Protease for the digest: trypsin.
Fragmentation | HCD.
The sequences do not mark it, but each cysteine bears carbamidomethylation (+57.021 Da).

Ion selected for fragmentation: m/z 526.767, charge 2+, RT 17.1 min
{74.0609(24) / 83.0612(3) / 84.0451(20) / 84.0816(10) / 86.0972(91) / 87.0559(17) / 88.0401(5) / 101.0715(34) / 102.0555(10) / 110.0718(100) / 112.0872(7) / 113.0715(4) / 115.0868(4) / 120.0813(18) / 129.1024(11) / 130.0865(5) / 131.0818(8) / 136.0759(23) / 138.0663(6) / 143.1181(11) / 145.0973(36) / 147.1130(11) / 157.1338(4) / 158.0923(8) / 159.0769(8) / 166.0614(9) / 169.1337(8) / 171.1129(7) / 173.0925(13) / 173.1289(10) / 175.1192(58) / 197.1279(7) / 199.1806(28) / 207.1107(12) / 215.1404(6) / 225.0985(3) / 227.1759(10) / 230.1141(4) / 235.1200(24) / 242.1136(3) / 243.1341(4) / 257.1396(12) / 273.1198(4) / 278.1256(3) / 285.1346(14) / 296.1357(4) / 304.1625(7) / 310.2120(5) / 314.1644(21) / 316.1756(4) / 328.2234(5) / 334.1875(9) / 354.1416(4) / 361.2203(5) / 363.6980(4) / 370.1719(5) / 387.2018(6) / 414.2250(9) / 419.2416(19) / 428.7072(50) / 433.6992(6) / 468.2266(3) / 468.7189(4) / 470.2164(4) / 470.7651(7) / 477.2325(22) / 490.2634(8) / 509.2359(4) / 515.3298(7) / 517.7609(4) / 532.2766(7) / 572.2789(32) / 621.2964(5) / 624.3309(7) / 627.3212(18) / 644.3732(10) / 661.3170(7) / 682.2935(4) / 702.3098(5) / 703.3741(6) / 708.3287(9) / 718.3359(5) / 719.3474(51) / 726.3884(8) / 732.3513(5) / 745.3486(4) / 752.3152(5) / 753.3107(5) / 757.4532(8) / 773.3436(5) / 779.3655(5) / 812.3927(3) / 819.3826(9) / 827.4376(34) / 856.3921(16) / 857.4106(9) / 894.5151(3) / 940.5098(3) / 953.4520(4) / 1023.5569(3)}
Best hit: VPHFGQPDR
Estimated probability: 99%
PTMs: none
Elemental formula: C47H69N15O13
Calculated monoisotopic mass: 1051.5199 Da
Matched intensity: 38%
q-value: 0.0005
Neutral mass: 1051.519 Da
Annotation:
84.05	Imm-Q-NH3
88.04	Imm-D
101.07	Imm-Q
110.07	Imm-H
112.09	Imm-R-NH3
120.08	Imm-F
158.09	y1-NH3
169.13	a2
175.12	y1
197.13	b2
273.12	y2-NH3
316.18	b3-H2O
334.19	b3
370.17	y3-NH3
387.20	y3
428.71	y7(2+)
468.23	y8-H2O(2+)
468.72	y8-NH3(2+)
470.22	internal HFGQ
477.23	y8(2+)
517.76	prec-H2O(2+)
572.28	y5
719.35	y6
953.45	y8
Probably co-isolated: IITVHESVR (2+, m/z 527.31): b2 227.18, b3 328.22, y3 361.22, y4 490.26, y5 627.32, y6 726.39, y7 827.44